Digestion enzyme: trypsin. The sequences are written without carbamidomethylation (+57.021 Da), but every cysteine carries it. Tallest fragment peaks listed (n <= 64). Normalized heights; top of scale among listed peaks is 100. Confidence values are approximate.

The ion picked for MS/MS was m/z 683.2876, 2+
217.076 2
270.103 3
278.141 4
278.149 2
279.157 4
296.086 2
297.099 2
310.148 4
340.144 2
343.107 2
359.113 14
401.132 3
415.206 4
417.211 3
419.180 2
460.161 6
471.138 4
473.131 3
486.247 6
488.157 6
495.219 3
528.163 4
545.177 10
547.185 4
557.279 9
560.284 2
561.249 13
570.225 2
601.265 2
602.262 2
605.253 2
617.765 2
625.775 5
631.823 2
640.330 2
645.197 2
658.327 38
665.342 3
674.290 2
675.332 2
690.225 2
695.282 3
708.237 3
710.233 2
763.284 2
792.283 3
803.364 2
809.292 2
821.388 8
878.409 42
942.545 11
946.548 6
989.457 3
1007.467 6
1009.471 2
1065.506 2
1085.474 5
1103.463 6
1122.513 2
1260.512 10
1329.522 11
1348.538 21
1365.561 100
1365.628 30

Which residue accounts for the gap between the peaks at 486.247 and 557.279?
The spacing of 71.032 matches alanine (A), whose residue mass is 71.037.

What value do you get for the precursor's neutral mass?
1364.561 Da, found by subtracting 1.00728 from the m/z and multiplying the difference by 2.

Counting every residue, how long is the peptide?
12 residues in total.

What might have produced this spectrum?
DENEGYTAAHMK (0.99)

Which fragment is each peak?
m/z 278.149: y2
m/z 415.206: y3
m/z 486.247: y4
m/z 557.279: y5
m/z 658.327: y6
m/z 821.388: y7
m/z 878.409: y8
m/z 561.249: y10^2
m/z 625.775: y11^2
m/z 359.113: b3
m/z 488.157: b4
m/z 545.177: b5
m/z 708.237: b6
m/z 809.292: b7
m/z 495.219: y9-H2O^2
m/z 471.138: b4-NH3
m/z 690.225: b6-H2O
m/z 217.076: a2
m/z 460.161: a4
m/z 1365.561: precursor

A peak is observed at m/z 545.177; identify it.
Ion b5 is the peak at m/z 545.177: the first 5 residues (DENEG), charge 1+.

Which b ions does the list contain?
b3, b4, b5, b6 and b7.

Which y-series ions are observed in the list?
y2, y3, y4, y5, y6, y7, y8, y10 and y11.

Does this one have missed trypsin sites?
Missed sites: 0.